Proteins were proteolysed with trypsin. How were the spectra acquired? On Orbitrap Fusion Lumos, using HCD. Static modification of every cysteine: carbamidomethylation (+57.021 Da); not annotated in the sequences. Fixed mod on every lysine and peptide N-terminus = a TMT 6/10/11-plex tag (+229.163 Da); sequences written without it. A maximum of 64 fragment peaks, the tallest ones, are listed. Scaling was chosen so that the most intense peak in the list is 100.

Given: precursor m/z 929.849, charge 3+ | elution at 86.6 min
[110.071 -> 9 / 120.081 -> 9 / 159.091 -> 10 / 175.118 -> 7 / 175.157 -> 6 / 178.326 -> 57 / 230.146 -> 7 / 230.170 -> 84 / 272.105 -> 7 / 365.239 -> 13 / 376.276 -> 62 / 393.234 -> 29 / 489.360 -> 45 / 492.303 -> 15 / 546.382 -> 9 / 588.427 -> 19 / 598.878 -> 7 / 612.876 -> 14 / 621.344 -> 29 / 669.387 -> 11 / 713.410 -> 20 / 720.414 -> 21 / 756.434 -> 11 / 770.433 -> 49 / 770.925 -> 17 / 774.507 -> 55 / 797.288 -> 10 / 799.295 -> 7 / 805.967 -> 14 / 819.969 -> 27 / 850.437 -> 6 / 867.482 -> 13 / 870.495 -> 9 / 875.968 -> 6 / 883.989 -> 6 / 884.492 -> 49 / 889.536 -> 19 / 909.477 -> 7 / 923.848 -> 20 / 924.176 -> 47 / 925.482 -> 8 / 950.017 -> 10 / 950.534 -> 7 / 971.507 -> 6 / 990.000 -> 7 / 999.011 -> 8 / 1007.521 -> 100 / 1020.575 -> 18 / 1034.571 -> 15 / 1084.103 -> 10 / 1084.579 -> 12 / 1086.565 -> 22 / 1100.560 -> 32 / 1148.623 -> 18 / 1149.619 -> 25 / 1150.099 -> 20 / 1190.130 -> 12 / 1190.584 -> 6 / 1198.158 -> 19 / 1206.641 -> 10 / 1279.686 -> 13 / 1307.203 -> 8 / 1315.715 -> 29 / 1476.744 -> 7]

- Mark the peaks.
  120.081 = Imm-F, 159.091 = Imm-W, 230.170 = tag ion, 365.239 = a1, 376.276 = y1, 393.234 = b1, 489.360 = y2, 492.303 = b2, 588.427 = y3, 612.876 = b6++, 621.344 = b3, 713.410 = b8++, 720.414 = b4, 770.433 = b9++, 774.507 = y4, 819.969 = b10++, 867.482 = b5, 875.968 = b11-NH3++, 884.492 = b11++, 889.536 = y5, 923.848 = precursor-H2O+++, 924.176 = precursor-NH3+++, 950.017 = b12++, 999.011 = b13-NH3++, 1007.521 = b13++, 1020.575 = y6, 1034.571 = y13++, 1084.103 = y14++, 1100.560 = b14++, 1148.623 = y15++, 1149.619 = y7, 1150.099 = b15++, 1198.158 = y16++, 1206.641 = b16++

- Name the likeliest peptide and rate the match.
  YVEVFKSNNVEMDWVLK (99%)